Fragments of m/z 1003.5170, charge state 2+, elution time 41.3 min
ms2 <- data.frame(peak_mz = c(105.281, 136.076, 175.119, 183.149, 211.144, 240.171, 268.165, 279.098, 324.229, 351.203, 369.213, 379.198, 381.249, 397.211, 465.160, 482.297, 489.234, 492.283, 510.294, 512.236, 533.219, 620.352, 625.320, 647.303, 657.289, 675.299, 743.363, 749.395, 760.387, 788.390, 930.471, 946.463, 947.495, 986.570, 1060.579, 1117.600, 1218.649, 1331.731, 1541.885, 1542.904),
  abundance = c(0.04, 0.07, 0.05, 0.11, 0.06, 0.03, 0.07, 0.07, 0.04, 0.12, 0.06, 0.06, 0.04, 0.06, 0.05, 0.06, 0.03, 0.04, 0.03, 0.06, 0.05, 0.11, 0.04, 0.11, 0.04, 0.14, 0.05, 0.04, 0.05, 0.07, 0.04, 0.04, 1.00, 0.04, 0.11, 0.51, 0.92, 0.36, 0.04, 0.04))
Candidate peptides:
#1 YDEGPIITGLPTEGFQLR - 0.99
PTMs: none
Elemental formula: C91H140N22O29
Cleavages seen: 10 of 17
From protein: TonB-dependent receptor plug (Celly_0703, F0RBS1)
Protein positions: 282-299
Order not fixed by the main ion series: Y1-D2, E3-G4, P5-I6, P11-T12, G14-L17
Peak annotations:
- 136.076: immonium Y
- 175.119: y1
- 183.149: int(PI-CO)
- 211.144: int(PI)
- 268.165: int(GPI)
- 279.098: b2
- 324.229: int(PII)
- 369.213: int(TGLP)
- 381.249: int(GPII)
- 397.211: int(EGPI)
- 465.160: b4
- 482.297: int(PIITG)
- 620.352: y5
- 647.303: a6
- 657.289: b6-H2O
- 675.299: b6
- 749.395: y6
- 760.387: a7
- 788.390: b7
- 930.471: y8-NH3
- 947.495: y8
- 1060.579: y9
- 1117.600: y10
- 1218.649: y11
- 1331.731: y12

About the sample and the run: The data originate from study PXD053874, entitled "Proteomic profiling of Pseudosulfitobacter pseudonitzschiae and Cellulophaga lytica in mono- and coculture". The study covers Cellulophaga lytica and Pseudosulfitobacter pseudonitzschiae. Cells harvested from RMAR agar plates, lysed in SDS/DTT buffer by sonication, digested using protein aggregation capture on microparticles; nano-LC (nLC1000) Orbitrap Exploris 480 data-dependent MS/MS, label-free quantification with MaxQuant. Recorded for this sample: material: cells from agar colonies; medium: RMAR agar (1.2% agar). Digestion was done with trypsin. MS instrument: Orbitrap Exploris 480 | fragmentation: HCD.